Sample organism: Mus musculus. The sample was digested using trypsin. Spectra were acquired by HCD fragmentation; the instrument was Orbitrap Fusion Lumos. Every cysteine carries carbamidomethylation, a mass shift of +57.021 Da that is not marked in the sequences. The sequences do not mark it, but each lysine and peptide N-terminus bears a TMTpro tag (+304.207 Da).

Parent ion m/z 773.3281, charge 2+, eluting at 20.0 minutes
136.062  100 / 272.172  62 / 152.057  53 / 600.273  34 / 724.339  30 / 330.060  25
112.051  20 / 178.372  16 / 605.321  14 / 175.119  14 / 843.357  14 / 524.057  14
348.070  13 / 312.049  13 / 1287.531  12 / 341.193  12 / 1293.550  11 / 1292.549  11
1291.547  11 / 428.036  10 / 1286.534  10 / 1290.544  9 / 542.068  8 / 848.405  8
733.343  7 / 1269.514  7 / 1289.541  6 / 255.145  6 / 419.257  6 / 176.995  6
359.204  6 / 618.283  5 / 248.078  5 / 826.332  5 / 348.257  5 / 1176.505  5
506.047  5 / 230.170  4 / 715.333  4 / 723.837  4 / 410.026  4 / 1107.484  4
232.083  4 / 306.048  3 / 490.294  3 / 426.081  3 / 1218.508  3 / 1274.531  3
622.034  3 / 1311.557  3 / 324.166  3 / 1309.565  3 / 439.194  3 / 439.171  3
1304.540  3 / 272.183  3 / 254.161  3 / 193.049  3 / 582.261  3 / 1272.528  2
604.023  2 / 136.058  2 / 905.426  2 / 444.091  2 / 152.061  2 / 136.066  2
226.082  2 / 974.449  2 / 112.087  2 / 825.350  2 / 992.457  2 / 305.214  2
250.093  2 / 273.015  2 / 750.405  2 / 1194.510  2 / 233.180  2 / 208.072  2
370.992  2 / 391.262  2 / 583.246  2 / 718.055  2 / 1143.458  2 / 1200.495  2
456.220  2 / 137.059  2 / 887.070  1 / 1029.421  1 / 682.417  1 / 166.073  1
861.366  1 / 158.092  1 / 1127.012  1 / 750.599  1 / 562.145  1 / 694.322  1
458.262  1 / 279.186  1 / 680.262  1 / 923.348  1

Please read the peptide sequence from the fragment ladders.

Since the precursor at m/z 773.3281 has charge 2+, its neutral mass is 1544.642 Da.

From a start of water plus a proton (19.018), the y ions read from the C-terminal end:
y1 175.119: +156.101 = R
y2 272.172: +97.053 = P
y3 439.171: +166.999 = S(+79.97)
What is left from the last y ion to MH+: 1106.48 = an open gap

Stepping through the b ions from the N-terminus, beginning from a proton (1.007):
b1 419.257: +418.250 = N with the terminal +304.21
b2 490.294: +71.037 = A
b3 605.321: +115.027 = D
b5 848.405: +243.084 = a gap that may be D + Q, or E + N, or G + W (this step gives no order)
b6 905.426: +57.021 = G
b7 992.457: +87.031 = S
b8 1107.484: +115.027 = D
Taking water and the last b ion from MH+ leaves 420.15 = an open gap

Together the steps give NAD<gap 243.084>GSDS[Phospho]PR, with each open stretch written as its mass.

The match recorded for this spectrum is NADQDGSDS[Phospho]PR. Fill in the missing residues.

- QD: calculated 243.086, observed 243.084
Whole peptide: calculated 1544.643 Da, measured 1544.642.

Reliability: 99%
Marked peaks: imm(R-NH3) at 112.09, y1-NH3 at 158.09, y1 at 175.12, y2-H2O at 254.16, y2-NH3 at 255.15, y2 at 272.17, tag ion at 305.21, y3-H3PO4 at 341.19, a1 at 391.26, b1 at 419.26, y3 at 439.17, y4-H3PO4 at 456.22, b2 at 490.29, y6-H3PO4 at 600.27, b3 at 605.32, precursor-H3PO4(2+) at 724.34, y8-H3PO4 at 843.36, b5 at 848.41, b6 at 905.43, b7-H2O at 974.45, b7 at 992.46, y10-H3PO4 at 1029.42, b8 at 1107.48, b9-H3PO4 at 1176.51